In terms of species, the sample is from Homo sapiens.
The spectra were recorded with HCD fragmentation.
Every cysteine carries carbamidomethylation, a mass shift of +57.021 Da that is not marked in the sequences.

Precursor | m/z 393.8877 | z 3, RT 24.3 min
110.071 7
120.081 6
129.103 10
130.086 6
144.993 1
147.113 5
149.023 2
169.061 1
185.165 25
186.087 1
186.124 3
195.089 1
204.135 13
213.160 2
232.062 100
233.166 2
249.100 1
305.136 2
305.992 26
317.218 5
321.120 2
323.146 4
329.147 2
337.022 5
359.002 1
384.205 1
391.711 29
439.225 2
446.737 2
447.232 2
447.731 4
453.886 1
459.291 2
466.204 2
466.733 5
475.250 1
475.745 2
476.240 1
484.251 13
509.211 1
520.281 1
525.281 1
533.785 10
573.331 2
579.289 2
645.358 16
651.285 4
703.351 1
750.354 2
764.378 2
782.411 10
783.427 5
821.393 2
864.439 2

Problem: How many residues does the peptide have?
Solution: Its length is 12 residues.

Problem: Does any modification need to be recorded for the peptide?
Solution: None.

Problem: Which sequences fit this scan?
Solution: LVGQHGEAALGK - 99%

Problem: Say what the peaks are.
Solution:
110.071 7 immonium H
120.081 6 unassigned
129.103 10 y1-H2O
130.086 6 y1-NH3
144.993 1 unassigned
147.113 5 y1
149.023 2 unassigned
169.061 1 unassigned
185.165 25 a2
186.087 1 GQ internal
186.124 3 y2-H2O
195.089 1 HG internal
204.135 13 y2
213.160 2 b2
232.062 100 unassigned
233.166 2 unassigned
249.100 1 unassigned
305.136 2 unassigned
305.992 26 unassigned
317.218 5 y3
321.120 2 unassigned
323.146 4 GQH internal
329.147 2 GEAA internal
337.022 5 unassigned
359.002 1 unassigned
384.205 1 unassigned
391.711 29 y8++
439.225 2 unassigned
446.737 2 y9-H2O++
447.232 2 unassigned
447.731 4 unassigned
453.886 1 unassigned
459.291 2 y5
466.204 2 unassigned
466.733 5 unassigned
475.250 1 y10-H2O++
475.745 2 unassigned
476.240 1 unassigned
484.251 13 y10++
509.211 1 unassigned
520.281 1 unassigned
525.281 1 unassigned
533.785 10 y11++
573.331 2 unassigned
579.289 2 unassigned
645.358 16 y7
651.285 4 unassigned
703.351 1 b7-H2O
750.354 2 unassigned
764.378 2 unassigned
782.411 10 y8
783.427 5 unassigned
821.393 2 unassigned
864.439 2 unassigned

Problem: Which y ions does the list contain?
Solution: y1, y2, y3, y5, y7, y8, y10 and y11.

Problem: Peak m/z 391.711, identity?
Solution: The peak at m/z 391.711 belongs to y8++, i.e. the last 8 residues (HGEAALGK), charge 2+.